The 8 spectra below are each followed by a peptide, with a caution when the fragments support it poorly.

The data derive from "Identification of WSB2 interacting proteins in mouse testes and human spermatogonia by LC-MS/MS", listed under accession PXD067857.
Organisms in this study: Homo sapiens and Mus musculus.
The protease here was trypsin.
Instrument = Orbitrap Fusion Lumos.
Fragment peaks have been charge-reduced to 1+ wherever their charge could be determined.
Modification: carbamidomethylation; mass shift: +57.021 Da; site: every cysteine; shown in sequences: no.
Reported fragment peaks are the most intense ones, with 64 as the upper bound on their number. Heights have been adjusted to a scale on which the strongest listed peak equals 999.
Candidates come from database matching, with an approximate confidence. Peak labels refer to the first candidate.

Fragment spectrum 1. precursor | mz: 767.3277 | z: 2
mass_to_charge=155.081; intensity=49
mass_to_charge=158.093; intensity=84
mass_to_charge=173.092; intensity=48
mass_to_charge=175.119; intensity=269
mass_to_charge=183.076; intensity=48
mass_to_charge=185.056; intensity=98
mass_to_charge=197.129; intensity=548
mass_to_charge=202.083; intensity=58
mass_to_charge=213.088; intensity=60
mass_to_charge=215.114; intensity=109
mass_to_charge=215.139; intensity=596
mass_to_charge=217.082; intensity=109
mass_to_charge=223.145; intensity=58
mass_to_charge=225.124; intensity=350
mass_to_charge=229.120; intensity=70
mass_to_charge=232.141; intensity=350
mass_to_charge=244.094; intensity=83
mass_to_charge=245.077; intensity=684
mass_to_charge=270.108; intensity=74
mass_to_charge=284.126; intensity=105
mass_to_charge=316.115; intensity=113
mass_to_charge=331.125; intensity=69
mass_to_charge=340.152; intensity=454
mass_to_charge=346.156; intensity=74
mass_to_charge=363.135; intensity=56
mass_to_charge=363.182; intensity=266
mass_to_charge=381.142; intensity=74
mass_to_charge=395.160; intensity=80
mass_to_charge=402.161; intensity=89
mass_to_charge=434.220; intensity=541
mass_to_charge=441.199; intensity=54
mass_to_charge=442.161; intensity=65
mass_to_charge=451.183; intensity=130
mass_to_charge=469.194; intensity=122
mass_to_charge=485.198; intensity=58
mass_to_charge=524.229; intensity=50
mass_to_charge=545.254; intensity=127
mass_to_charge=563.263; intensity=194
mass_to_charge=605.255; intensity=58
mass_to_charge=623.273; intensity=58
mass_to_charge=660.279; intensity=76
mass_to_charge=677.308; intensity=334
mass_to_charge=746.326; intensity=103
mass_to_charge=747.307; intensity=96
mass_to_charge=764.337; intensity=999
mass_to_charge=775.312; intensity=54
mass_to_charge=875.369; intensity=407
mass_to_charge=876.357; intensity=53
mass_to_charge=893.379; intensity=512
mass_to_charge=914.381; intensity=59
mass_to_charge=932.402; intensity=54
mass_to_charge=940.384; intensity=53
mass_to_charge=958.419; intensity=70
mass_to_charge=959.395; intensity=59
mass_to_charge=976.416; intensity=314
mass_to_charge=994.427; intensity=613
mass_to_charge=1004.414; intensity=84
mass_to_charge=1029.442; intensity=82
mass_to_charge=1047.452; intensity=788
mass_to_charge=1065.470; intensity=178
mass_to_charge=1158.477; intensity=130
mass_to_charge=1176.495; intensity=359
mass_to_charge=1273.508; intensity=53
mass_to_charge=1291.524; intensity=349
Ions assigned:
m/z 155.081: E(-18.01)A-CO internal
m/z 158.093: y1-NH3
m/z 173.092: AT internal
m/z 175.119: y1
m/z 183.076: E(-18.01)A internal
m/z 202.083: SN internal
m/z 215.114: y2-NH3
m/z 215.139: a2
m/z 217.082: ES internal
m/z 225.124: b2-H2O
m/z 229.120: LD internal
m/z 232.141: y2
m/z 244.094: NE internal
m/z 284.126: E(-18.01)AT internal
m/z 331.125: ESN internal
m/z 340.152: b3-H2O
m/z 346.156: y3-NH3
m/z 363.182: y3
m/z 402.161: SNEA internal
m/z 434.220: y4
m/z 441.199: a4
m/z 451.183: b4-H2O
m/z 469.194: b4
m/z 524.229: y10-H2O²⁺
m/z 545.254: y5-H2O
m/z 563.263: y5
m/z 623.273: b6-H2O
m/z 660.279: y6-NH3
m/z 677.308: y6
m/z 746.326: y7-H2O
m/z 747.307: y7-NH3
m/z 764.337: y7
m/z 875.369: y8-H2O
m/z 876.357: y8-NH3
m/z 893.379: y8
m/z 976.416: y9-H2O
m/z 994.427: y9
m/z 1047.452: y10-H2O
m/z 1065.470: y10
m/z 1158.477: y11-H2O
m/z 1176.495: y11
m/z 1273.508: y12-H2O
m/z 1291.524: y12
First choice: ELDE(-18.01)ATESNEAMGR
Confidence: moderate, 65%
Next best: ELDEAT(-18.01)ESNEAMGR (very weak, 20%); other (very weak, 15%)
The site of the modification is ambiguous.

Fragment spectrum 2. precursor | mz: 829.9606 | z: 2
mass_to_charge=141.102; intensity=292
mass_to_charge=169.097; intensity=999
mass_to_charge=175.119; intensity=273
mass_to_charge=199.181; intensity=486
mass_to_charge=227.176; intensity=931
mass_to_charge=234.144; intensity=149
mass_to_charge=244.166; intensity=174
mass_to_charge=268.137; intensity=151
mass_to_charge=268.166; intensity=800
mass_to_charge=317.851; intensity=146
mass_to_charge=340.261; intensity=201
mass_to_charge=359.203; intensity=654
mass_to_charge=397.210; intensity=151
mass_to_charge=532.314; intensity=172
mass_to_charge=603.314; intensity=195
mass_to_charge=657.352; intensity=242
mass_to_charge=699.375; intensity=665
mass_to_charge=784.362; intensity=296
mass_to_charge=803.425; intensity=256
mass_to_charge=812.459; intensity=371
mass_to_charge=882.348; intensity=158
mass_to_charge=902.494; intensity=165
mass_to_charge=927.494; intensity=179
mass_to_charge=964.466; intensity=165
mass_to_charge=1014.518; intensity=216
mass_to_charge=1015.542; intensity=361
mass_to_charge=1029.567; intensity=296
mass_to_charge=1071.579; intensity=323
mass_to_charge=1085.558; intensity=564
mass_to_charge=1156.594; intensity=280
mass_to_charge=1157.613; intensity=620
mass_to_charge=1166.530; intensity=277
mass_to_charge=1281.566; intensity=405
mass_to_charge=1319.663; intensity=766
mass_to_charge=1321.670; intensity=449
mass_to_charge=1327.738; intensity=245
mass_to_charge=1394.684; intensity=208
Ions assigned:
m/z 175.119: y1
m/z 199.181: a2
m/z 227.176: b2
m/z 340.261: b3
m/z 359.203: y3
m/z 927.494: y9
m/z 1014.518: y10
m/z 1085.558: y11
m/z 1156.594: y12
m/z 1319.663: y13
First choice: LLIYAASTLQ(-17.03)SGVPSR
Confidence: moderate, 70%
Next best: other (very weak, 30%)

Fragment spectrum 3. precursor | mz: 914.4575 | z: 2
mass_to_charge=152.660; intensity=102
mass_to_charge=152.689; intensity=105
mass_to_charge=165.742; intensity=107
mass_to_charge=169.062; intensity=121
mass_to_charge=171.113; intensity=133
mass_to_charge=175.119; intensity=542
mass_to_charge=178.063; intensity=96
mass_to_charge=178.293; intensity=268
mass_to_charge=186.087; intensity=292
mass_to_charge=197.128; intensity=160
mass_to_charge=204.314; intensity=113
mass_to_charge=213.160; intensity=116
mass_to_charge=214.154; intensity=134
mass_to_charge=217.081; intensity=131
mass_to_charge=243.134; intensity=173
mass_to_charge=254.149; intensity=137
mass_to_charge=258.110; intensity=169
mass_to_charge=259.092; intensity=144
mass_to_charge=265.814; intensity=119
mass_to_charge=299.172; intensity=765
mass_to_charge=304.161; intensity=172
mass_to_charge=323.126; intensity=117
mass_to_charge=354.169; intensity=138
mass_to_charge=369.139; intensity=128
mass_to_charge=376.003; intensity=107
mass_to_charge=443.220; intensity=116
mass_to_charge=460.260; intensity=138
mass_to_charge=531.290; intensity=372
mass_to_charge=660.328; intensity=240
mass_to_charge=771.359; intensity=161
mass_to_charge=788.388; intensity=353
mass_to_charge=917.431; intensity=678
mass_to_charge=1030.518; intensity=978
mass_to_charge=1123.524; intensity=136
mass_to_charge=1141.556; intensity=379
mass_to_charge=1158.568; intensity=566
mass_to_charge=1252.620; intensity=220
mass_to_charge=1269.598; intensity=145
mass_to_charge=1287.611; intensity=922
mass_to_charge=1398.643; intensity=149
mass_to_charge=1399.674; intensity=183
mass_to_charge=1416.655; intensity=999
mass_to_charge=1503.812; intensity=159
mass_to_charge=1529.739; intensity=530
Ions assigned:
m/z 171.113: b2
m/z 175.119: y1
m/z 186.087: GQ internal
m/z 243.134: LE internal
m/z 258.110: EQ internal
m/z 259.092: EE internal
m/z 299.172: b3
m/z 304.161: y2
m/z 443.220: y3-NH3
m/z 531.290: y4
m/z 660.328: y5
m/z 771.359: y6-NH3
m/z 788.388: y6
m/z 917.431: y7
m/z 1030.518: y8
m/z 1141.556: y9-NH3
m/z 1158.568: y9
m/z 1269.598: y10-H2O
m/z 1287.611: y10
m/z 1398.643: y11-H2O
m/z 1416.655: y11
m/z 1529.739: y12
First choice: IGQLEEQLEQEAK(+27.99)ER
Confidence: strong, 90%
Mods: formylation on K13; Explained intensity: 75%; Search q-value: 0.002

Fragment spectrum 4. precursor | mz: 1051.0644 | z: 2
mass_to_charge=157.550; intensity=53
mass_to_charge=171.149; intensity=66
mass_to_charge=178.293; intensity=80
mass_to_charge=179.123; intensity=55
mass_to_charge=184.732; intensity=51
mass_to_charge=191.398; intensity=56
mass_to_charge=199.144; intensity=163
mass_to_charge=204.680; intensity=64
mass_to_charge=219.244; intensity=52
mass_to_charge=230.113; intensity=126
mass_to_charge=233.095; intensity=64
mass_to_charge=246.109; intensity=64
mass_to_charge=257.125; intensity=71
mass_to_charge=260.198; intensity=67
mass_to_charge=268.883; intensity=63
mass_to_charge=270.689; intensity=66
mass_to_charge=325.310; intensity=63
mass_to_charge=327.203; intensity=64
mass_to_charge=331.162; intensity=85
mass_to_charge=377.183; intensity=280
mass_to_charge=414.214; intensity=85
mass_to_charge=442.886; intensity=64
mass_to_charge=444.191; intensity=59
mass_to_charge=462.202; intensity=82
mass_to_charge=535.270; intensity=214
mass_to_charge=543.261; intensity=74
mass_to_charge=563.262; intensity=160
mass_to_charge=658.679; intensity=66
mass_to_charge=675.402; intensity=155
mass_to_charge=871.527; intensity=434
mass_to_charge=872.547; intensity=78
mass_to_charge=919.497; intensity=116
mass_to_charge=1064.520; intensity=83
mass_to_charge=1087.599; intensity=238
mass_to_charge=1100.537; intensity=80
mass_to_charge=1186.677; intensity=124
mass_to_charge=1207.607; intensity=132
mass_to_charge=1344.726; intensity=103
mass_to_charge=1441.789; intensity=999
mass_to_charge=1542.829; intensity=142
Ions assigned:
m/z 171.149: a2
m/z 199.144: b2
m/z 230.113: TQ internal
m/z 233.095: MT internal
m/z 260.198: y2
m/z 331.162: TQT internal
m/z 462.202: MTQT internal
m/z 675.402: y7
m/z 871.527: y9
m/z 1087.599: y11
m/z 1186.677: y12
m/z 1344.726: y14
m/z 1441.789: y15
m/z 1542.829: y16
First choice: VVMTQTPASVSEPVGGTVTIK
Confidence: strong, 90%
Mods: none; Explained intensity: 55%; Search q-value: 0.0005

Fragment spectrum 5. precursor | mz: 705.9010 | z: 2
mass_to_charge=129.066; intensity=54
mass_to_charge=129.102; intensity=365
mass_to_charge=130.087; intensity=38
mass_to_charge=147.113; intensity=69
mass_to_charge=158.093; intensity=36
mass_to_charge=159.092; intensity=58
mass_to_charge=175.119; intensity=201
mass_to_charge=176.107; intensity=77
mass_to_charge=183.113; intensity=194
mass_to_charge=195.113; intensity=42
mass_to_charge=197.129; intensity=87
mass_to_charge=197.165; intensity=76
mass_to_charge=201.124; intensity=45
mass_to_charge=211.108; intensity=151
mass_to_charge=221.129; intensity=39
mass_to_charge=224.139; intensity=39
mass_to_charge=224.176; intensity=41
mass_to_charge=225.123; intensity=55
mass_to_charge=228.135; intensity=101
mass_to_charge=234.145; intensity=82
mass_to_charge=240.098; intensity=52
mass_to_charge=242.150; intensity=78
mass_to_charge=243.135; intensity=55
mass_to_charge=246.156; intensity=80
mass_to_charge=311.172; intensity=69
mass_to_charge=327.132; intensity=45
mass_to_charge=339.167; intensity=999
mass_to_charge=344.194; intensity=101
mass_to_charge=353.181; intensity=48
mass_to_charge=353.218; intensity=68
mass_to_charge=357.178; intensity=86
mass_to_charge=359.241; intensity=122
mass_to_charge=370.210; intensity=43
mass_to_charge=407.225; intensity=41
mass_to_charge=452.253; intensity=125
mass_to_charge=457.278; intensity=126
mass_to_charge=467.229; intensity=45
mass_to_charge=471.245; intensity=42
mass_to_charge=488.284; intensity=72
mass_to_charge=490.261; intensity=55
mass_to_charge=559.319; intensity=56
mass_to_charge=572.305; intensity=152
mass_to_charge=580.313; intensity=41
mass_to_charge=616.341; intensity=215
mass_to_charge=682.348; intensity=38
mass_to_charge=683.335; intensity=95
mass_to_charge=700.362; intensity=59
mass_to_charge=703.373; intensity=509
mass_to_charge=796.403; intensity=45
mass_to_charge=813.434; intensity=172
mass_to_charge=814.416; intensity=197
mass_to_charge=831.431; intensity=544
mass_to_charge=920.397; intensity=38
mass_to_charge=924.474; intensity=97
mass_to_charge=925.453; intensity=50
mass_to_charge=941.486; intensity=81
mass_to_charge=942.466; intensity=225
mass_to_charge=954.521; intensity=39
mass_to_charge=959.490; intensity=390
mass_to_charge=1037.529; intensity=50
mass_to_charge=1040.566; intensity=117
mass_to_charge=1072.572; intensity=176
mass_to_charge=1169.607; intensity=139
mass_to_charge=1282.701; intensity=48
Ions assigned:
m/z 129.102: y1-H2O
m/z 130.087: y1-NH3
m/z 147.113: y1
m/z 224.176: b2-H2O
m/z 344.194: y3
m/z 353.218: b3-H2O
m/z 407.225: y7²⁺
m/z 457.278: y4
m/z 572.305: y5
m/z 682.348: y6-H2O
m/z 683.335: y6-NH3
m/z 700.362: y6
m/z 813.434: y7
m/z 924.474: y8-NH3
m/z 941.486: y8
m/z 954.521: b8
m/z 1040.566: y9
m/z 1169.607: y10
m/z 1282.701: y11
First choice: KLEVQLQDLQS(-18.01)K
Confidence: weak, 50%
Next best: other (weak, 50%)

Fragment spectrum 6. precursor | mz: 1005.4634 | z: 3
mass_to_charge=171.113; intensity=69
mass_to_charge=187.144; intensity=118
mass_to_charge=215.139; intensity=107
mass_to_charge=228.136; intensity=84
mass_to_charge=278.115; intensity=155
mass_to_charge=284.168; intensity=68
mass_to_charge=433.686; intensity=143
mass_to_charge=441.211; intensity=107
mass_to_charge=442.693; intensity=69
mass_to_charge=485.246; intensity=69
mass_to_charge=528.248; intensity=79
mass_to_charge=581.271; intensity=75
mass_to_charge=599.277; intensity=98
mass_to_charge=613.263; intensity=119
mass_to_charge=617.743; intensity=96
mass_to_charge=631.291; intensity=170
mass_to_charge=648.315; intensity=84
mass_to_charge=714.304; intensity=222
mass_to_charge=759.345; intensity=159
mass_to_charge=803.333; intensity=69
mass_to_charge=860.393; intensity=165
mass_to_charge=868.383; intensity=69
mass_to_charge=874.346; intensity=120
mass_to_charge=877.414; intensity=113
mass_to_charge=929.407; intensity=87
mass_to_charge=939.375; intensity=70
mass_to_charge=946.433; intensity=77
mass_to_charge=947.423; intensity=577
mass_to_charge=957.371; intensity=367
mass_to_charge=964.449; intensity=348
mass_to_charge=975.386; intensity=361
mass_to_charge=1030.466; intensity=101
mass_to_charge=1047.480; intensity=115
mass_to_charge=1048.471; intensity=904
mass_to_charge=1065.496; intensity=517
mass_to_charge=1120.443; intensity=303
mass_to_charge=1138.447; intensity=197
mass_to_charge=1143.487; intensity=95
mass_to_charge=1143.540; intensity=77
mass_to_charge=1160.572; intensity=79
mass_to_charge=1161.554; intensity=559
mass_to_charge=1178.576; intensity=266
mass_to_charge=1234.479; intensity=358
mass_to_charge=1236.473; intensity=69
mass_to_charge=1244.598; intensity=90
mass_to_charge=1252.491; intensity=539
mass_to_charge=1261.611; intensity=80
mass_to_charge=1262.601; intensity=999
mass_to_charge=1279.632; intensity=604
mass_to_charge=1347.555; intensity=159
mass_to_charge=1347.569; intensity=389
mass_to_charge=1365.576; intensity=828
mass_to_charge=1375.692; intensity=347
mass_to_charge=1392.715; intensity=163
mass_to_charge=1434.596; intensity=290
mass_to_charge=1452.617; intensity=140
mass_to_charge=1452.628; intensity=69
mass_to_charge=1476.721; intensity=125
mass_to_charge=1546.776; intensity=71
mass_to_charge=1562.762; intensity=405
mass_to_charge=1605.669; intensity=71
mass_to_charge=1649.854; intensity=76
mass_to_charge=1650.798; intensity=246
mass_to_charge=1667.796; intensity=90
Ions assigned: nothing assigned
First choice: not identified

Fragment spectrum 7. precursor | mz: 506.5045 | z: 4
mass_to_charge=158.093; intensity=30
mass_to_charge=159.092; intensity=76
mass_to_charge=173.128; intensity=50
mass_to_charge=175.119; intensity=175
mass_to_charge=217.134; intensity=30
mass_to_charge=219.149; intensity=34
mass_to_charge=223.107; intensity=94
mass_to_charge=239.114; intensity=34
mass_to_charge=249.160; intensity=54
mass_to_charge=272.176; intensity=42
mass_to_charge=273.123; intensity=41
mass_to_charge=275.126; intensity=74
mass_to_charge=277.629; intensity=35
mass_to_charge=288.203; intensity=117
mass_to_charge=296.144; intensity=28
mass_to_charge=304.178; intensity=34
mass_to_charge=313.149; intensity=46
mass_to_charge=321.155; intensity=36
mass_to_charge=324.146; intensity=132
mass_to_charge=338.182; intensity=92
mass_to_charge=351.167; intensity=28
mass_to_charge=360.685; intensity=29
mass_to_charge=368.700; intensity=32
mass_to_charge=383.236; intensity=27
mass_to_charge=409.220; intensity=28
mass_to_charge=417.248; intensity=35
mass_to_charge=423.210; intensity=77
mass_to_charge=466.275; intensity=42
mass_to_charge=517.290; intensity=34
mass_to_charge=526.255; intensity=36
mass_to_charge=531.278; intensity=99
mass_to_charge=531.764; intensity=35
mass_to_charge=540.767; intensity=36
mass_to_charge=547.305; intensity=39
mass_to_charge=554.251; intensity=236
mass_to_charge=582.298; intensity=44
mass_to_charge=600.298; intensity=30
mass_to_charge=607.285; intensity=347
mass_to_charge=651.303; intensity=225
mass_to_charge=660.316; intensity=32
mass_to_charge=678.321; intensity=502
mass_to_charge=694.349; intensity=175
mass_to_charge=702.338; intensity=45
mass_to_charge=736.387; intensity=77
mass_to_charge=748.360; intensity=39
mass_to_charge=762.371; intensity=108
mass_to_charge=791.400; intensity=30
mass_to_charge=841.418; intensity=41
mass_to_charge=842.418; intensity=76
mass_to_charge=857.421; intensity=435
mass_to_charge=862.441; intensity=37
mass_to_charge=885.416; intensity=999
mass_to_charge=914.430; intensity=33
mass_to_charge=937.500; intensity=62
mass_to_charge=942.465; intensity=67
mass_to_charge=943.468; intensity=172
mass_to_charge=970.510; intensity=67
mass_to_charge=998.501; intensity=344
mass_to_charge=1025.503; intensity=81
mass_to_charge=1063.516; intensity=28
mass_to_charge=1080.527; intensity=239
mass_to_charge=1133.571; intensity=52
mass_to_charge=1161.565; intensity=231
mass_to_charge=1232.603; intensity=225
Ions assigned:
m/z 158.093: y1-NH3
m/z 175.119: y1
m/z 277.629: b4²⁺
m/z 321.155: y2-NH3
m/z 338.182: y2
m/z 409.220: y3
m/z 423.210: b3
m/z 526.255: a4
m/z 554.251: b4
m/z 607.285: y5
m/z 651.303: b5
m/z 660.316: y6-H2O
m/z 678.321: y6
m/z 748.360: b6
m/z 791.400: y7
m/z 857.421: a7
m/z 862.441: y8
m/z 885.416: b7
m/z 970.510: a8
m/z 998.501: b8
m/z 1025.503: y9
m/z 1133.571: a9
m/z 1161.565: b9
m/z 1232.603: b10
First choice: RHEMPPHIYAIADT(-18.01)AYR
Confidence: weak, 50%
Next best: RHEMPPHIYAIAD(-18.01)TAYR (weak, 40%)
The site of the modification is ambiguous.

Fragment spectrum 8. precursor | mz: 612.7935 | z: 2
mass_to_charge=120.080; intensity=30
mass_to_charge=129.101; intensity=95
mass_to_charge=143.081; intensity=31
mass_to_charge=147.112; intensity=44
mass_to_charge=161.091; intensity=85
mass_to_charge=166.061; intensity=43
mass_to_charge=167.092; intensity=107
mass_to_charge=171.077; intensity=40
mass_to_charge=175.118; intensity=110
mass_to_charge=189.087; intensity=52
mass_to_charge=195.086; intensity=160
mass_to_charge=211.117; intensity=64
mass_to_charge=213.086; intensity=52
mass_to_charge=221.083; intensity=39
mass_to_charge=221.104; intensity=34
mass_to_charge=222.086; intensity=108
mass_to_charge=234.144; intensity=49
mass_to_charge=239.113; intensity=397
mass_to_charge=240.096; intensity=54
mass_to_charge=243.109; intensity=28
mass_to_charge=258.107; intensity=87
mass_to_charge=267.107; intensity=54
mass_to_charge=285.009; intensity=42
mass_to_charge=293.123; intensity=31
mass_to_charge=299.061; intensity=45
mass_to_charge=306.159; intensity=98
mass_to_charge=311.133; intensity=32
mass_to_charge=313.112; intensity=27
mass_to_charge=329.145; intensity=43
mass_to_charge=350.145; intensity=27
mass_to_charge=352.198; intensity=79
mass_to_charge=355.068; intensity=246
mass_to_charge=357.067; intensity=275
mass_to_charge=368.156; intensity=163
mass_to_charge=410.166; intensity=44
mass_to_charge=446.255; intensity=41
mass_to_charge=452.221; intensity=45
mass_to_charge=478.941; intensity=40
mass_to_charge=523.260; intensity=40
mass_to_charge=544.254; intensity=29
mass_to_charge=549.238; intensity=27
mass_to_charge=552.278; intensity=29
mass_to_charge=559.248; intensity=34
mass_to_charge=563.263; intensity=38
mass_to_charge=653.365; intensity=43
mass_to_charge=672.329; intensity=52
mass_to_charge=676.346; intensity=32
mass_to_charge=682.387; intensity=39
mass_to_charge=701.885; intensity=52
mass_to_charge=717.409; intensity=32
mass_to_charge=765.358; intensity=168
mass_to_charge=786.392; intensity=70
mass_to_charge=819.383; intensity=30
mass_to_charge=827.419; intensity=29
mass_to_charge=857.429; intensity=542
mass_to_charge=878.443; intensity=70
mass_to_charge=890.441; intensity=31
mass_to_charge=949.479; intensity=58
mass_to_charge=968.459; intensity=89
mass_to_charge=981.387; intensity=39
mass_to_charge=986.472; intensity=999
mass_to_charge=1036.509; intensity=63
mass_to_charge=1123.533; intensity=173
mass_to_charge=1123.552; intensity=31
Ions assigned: nothing assigned
First choice: no reliable match